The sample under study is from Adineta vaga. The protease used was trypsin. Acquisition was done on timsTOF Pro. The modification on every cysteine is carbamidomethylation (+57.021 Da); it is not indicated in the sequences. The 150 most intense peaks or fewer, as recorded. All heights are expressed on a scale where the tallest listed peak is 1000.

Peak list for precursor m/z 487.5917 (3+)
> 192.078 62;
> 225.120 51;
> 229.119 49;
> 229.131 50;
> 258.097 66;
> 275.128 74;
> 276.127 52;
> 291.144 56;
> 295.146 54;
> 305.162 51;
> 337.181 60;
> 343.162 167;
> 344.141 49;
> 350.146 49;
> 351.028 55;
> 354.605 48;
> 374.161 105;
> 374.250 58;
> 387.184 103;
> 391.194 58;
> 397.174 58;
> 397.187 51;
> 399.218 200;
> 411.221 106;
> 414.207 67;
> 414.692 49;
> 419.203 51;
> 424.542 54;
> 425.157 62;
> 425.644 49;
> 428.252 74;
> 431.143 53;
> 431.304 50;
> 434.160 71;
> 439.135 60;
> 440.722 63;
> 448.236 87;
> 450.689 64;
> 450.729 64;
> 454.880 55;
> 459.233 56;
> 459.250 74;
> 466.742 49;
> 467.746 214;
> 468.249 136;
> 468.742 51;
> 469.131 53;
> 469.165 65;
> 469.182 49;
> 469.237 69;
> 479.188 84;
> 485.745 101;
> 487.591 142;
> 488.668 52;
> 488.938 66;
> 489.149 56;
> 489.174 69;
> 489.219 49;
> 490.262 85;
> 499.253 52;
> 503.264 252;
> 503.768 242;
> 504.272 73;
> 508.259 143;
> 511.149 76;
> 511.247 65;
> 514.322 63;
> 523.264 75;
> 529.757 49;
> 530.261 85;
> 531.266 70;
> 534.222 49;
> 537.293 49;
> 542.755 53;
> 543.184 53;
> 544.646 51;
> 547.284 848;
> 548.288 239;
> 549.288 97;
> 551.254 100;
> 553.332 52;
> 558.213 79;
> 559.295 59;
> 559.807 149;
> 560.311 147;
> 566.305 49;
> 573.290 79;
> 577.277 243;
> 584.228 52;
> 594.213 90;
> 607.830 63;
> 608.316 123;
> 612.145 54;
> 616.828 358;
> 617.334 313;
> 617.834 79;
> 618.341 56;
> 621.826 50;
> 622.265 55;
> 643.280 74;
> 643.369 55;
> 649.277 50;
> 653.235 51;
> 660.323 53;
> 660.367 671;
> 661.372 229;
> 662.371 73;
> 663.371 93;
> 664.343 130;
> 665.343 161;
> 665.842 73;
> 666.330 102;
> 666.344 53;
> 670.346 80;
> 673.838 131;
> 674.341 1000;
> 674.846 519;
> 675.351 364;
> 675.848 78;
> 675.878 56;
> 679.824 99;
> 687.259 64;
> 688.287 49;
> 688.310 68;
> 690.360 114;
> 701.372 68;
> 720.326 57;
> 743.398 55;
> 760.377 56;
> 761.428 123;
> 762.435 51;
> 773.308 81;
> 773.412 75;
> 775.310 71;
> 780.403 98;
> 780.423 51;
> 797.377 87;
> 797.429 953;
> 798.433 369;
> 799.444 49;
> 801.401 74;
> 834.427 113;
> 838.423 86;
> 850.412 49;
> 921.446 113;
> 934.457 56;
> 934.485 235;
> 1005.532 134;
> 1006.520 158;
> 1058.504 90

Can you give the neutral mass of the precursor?
Multiplying (m/z − 1.00728) by 3 gives a neutral mass of 1459.753 Da.

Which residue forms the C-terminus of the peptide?
R = arginine.

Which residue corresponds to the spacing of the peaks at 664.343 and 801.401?
Difference 137.058, in line with histidine (H) (residue mass 137.059).

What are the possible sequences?
LDNIAHHLGVTDR (very high, 99%)

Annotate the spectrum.
b2 at 229.119; b3 at 343.162; y3 at 391.194; y7^2 at 399.218; y8-17^2 at 459.233; internal IAHH at 459.250; y8^2 at 467.746; y8^2 iso1 at 468.249; p^3 at 487.591; y4 at 490.262; y9^2 at 503.264; y9^2 iso1 at 503.768; y9^2 iso2 at 504.272; y5-17 at 530.261; y5 at 547.284; y5 iso1 at 548.288; y5 iso2 at 549.288; y10^2 at 559.807; y10^2 iso1 at 560.311; y11-18^2 at 607.830; y11-17^2 at 608.316; y11^2 at 616.828; y11^2 iso1 at 617.334; y11^2 iso2 at 617.834; y11^2 iso3 at 618.341; y6 at 660.367; y6 iso1 at 661.372; y6 iso2 at 662.371; b6 at 664.343; y12-18^2 at 665.343; y12-18^2 iso1 at 665.842; y12-18^2 iso2 at 666.344; y12^2 at 674.341; y12^2 iso1 at 674.846; y12^2 iso2 at 675.351; y12^2 iso3 at 675.848; y7-17 at 780.403; y7 at 797.429; y7 iso1 at 798.433; b7 at 801.401; y8 at 934.485; y9 at 1005.532

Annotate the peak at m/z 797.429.
The ion at m/z 797.429 is y7, corresponding to the last 7 residues (HLGVTDR), charge 1+.

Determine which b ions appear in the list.
b2, b3, b6 and b7.

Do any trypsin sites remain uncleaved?
No missed sites.